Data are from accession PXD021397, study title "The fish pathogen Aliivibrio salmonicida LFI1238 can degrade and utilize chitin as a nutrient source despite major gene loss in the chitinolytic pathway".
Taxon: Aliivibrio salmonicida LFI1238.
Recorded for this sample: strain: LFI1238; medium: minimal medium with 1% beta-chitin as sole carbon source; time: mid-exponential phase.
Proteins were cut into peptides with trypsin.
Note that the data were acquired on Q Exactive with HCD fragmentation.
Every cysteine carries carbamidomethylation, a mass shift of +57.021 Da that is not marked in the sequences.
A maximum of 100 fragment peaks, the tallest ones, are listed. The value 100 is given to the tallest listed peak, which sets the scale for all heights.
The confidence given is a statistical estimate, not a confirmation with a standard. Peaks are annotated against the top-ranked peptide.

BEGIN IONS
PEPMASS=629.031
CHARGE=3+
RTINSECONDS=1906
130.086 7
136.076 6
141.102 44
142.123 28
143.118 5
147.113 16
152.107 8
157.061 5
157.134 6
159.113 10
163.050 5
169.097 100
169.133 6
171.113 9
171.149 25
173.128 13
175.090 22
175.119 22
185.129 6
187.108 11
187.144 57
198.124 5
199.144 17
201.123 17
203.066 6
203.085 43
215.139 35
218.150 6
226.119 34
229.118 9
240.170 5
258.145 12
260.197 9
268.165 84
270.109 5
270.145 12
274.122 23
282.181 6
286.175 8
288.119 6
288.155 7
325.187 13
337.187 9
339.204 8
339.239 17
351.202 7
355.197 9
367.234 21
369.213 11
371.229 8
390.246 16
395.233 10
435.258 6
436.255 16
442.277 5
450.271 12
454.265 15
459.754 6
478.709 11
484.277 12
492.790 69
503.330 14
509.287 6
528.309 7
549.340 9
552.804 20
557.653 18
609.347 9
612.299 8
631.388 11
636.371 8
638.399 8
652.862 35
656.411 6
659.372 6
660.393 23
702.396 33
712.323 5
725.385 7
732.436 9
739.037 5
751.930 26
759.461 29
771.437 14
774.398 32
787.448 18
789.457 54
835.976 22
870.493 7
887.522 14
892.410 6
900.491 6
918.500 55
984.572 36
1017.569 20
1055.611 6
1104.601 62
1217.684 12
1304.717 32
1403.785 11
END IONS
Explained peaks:
* 175.119 = y1
* 390.246 = y3
* 503.330 = y4
* 631.388 = y5
* 732.436 = y6
* 789.457 = y7
* 395.233 = y7(2+)
* 918.500 = y8
* 459.754 = y8(2+)
* 1017.569 = y9
* 509.287 = y9(2+)
* 1104.601 = y10
* 552.804 = y10(2+)
* 1217.684 = y11
* 609.347 = y11(2+)
* 1304.717 = y12
* 652.862 = y12(2+)
* 1403.785 = y13
* 702.396 = y13(2+)
* 751.930 = y14(2+)
* 787.448 = y15(2+)
* 835.976 = y16(2+)
* 557.653 = y16(3+)
* 215.139 = b2
* 900.491 = y8-H2O
* 187.144 = a2
* 268.165 = internal-PAV
* 270.109 = internal-EGT-H2O
* 270.145 = internal-TPA
* 286.175 = internal-VVS
* 288.119 = internal-EGT
* 288.155 = internal-SIS
* 367.234 = internal-PAVV
* 369.213 = internal-TPAV
* 454.265 = internal-PAVVS
Peptide candidates: {"ITPAVVSISVEGTQLSKR": "99%"}
Monoisotopic mass: 1884.0680 Da; Cleavages seen: 15 of 17; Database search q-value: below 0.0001; Taxon: Aliivibrio salmonicida; Observed mass: 1884.071 Da; Order taken from the database: I1-T2, S16-K17
Likely also present: MAAPQVSAEILK, 2+, precursor 629.35. Ions: y1 147.113, b2 203.085, y2 260.197, b3 274.122, y6 660.393, y7 759.461, y8 887.522, y9 984.572, y10 1055.611